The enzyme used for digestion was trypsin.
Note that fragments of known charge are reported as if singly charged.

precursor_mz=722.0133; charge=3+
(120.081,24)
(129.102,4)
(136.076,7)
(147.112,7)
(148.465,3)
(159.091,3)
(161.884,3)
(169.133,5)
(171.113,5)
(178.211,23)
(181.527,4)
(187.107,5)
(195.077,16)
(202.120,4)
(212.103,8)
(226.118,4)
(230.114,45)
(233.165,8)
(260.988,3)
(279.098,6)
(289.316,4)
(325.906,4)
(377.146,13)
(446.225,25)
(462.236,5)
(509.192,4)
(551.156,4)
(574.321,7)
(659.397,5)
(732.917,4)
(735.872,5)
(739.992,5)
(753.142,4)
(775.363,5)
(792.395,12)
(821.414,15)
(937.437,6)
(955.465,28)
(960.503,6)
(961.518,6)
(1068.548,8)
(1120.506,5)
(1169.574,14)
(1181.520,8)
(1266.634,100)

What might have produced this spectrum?
TQYDVSGFPTIYW(+31.99)KPSDK
Chance of being right: 90%
Other contenders: -

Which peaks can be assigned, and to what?
1266.634 = y(10) | 230.114 = b(2) | 955.465 = y(7) | 446.225 = y(4) | 120.081 = immonium F | 1169.574 = y(9) | 792.395 = y(6) | 212.103 = b(2)-H2O | 1068.548 = y(8) | 574.321 = y(5) | 147.112 = y(1) | 136.076 = immonium Y | 279.098 = YD internal | 937.437 = y(7)-H2O | 735.872 = y(12)^2 | 187.107 = VS internal | 775.363 = y(6)-NH3 | 202.120 = a(2) | 129.102 = y(1)-H2O | 159.091 = immonium W

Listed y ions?
y1, y4, y5, y6, y7, y8, y9, y10 and y12.

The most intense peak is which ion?
It is y(10) at m/z 1266.634: the last 10 residues (PTIYWKPSDK), charge 1+.